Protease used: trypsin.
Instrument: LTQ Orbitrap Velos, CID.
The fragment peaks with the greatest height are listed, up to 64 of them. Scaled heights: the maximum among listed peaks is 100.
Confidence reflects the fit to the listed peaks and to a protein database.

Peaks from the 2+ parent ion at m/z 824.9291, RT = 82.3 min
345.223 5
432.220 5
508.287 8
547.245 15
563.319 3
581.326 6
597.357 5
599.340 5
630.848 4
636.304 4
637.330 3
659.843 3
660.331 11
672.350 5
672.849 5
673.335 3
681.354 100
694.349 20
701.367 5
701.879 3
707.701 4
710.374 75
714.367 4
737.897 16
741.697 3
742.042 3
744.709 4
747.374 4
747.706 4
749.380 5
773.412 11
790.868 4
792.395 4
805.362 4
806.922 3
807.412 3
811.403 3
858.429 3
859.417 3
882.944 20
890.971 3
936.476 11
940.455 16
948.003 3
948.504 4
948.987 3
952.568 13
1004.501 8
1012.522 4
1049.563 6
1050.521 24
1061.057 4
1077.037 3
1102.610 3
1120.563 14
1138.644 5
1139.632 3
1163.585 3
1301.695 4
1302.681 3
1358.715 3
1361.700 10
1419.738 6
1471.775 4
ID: SSLPTINYLIDEGAR
Chance of being right: 99%
Formula: C72H117N19O25
Theoretical neutral mass: 1647.8468 Da
Precursor error: -1.9 ppm
Cleavages seen: 8 of 14
Precursor neutral mass: 1647.844 Da
Fragment assignments: 681.354 -> y12 2+; 1050.521 -> y9; 737.897 -> y13 2+; 547.245 -> y5; 936.476 -> y8; 773.412 -> y7; 660.331 -> y6; 1361.700 -> y12; 581.326 -> b6-H2O; 599.340 -> b6; 432.220 -> y4; 672.849 -> y12-H2O 2+ M+1; 672.350 -> y12-H2O 2+; 858.429 -> b8-H2O; 1102.610 -> b10; 859.417 -> b8-NH3